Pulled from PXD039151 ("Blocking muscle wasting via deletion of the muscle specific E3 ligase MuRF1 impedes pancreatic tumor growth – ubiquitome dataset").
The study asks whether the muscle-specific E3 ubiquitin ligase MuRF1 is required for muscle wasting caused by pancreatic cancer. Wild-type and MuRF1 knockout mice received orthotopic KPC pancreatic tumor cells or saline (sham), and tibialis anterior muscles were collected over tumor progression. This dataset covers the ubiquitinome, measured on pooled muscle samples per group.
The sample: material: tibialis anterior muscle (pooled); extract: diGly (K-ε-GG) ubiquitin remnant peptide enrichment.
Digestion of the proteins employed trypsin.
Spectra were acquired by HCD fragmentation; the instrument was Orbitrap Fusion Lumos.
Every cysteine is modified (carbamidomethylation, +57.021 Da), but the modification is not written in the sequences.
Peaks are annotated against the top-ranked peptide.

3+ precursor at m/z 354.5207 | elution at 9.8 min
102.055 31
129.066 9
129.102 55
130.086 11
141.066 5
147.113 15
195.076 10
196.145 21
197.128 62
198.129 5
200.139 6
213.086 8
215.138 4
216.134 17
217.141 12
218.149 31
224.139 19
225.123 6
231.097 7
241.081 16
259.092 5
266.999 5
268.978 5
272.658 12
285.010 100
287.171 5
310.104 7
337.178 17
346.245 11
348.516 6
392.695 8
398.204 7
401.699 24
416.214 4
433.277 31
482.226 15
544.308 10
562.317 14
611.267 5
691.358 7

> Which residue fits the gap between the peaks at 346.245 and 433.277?
Observed 87.032, residue mass 87.032, matched to serine (S).

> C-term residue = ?
K, lysine.

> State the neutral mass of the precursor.
Result 1060.540 Da; calc: (m/z − 1.00728) × 3.

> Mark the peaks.
Imm-E	102.055
y(1)-H2O	129.102
y(1)-NH3	130.086
y(1)	147.113
y(2)-H2O	200.139
y(4)++	217.141
y(2)	218.149
b(2)-H2O	224.139
b(2)-NH3	225.123
y(5)-H2O++	272.658
int SKA	287.171
y(6)-H2O++	337.178
y(3)	346.245
p-H2O+++	348.516
y(7)-H2O++	401.699
int ESKA	416.214
y(4)	433.277
b(4)-H2O	482.226
y(5)-H2O	544.308
y(5)	562.317
b(5)-H2O	611.267
y(6)	691.358

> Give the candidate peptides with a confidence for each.
QLEEESKAK (confidence 0.99)

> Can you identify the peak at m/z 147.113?
That peak, m/z 147.113, is y(1): the last residue (K), charge 1+.